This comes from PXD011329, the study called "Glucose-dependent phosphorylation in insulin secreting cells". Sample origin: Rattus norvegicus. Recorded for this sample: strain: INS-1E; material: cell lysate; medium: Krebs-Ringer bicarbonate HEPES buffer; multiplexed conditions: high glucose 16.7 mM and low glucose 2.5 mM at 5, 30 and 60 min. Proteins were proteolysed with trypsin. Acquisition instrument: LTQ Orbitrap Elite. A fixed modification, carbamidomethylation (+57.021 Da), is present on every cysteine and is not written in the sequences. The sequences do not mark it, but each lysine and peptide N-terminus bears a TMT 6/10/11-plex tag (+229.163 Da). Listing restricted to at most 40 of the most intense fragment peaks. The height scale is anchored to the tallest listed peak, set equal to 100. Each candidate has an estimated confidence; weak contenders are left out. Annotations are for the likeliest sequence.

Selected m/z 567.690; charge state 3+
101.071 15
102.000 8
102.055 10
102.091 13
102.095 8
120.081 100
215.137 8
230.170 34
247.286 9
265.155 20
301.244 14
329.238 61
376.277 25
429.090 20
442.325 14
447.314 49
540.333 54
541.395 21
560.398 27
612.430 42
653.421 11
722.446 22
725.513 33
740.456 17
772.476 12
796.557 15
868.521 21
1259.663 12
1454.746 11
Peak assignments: 102.055 -> Imm-E; 230.170 -> intact tag; 301.244 -> a1; 329.238 -> b1; 376.277 -> y1; 442.325 -> b2; 447.314 -> y2; 541.395 -> b3; 560.398 -> y3; 612.430 -> b4; 725.513 -> b5; 796.557 -> b6
Leading candidate: VLVALASEELAK - 99%
Molecular formula: C72[13C]8H139N15[15N]2O22 | Calculated monoisotopic mass: 1700.0490 Da | Explained intensity: 49% | Bonds covered: 9 of 11 | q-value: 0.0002